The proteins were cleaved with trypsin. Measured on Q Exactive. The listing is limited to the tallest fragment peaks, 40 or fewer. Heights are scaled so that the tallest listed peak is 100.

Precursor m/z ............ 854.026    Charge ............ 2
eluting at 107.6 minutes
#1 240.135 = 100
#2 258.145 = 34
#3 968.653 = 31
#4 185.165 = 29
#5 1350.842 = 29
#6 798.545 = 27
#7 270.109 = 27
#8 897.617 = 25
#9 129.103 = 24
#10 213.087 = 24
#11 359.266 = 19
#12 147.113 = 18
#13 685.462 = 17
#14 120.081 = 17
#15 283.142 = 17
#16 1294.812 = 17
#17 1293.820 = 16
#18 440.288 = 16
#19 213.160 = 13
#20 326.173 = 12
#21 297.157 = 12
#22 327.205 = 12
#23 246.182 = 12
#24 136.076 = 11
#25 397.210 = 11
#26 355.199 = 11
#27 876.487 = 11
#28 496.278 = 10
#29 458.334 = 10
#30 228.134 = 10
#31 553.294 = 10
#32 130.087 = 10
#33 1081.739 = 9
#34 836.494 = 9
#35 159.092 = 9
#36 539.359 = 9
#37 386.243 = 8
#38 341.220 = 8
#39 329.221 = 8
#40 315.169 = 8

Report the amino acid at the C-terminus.
Lysine, written K.

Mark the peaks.
147.11	y1 +K
246.18	y2 +V
359.27	y3 +L
458.33	y4 +V
685.46	y6 +NL
798.55	y7 +L
897.62	y8 +V
968.65	y9 +A
1081.74	y10 +L
1293.82	y12 +PD
1350.84	y13 +G
258.15	b3 +GSI
129.10	y1-H2O
130.09	y1-NH3
240.14	b3-H2O
185.17	int. IV-CO
213.09	int. PD
213.16	int. IV
228.13	int. LN
270.11	int. GPD
326.17	int. PDL
327.21	int. VLN
341.22	int. LNL
397.21	int. PDLA
440.29	int. VLNL
496.28	int. PDLAV

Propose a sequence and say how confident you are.
GSIVGPDLAVLNLVLVK
ID confidence: confident, 99%

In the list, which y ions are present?
y1, y2, y3, y4, y6, y7, y8, y9, y10, y12 and y13.

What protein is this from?
40S ribosomal protein S6 (BN1205_008650, B9PVR5), residues 99 to 115.